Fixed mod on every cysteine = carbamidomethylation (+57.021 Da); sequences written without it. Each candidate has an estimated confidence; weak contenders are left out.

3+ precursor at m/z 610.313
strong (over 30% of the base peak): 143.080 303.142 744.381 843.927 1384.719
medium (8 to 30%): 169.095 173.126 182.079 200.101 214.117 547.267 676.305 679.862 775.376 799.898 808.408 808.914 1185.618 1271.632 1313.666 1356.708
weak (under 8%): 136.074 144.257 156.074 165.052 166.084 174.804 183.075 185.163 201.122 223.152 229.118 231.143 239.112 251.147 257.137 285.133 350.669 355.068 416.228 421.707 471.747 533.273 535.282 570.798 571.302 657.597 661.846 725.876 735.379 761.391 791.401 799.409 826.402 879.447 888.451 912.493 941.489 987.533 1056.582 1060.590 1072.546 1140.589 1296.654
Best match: AAAQENTRVIVEMIHF, high, 99%
Monoisotopic mass: 1827.9302 Da; Explained intensity: 62%; Cleavages seen: 13 of 15; Precursor neutral mass: 1827.917 Da; Termini: one end was not made by the enzyme; Order not fixed by the main ion series: N6-R8
Annotated peaks: y1 = 166.084, y2 = 303.142, y3 = 416.228, y4 = 547.267, y5 = 676.305, y6 = 775.376, y7 = 888.451, y8 = 987.533, y11++ = 679.862, y12++ = 744.381, y13++ = 808.408, y14++ = 843.927, y15++ = 879.447, b2 = 143.080, b3 = 214.117, b8++ = 421.707, y2-H2O = 285.133, y12-H2O++ = 735.379, y13-H2O++ = 799.409, y13-NH3++ = 799.898, int. AQ = 200.101, int. VE-CO = 201.122, int. IH-CO = 223.152, int. VE = 229.118, int. IH = 251.147, y13++ isotope = 808.914

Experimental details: Enzyme: chymotrypsin. Acquired on Q Exactive with HCD.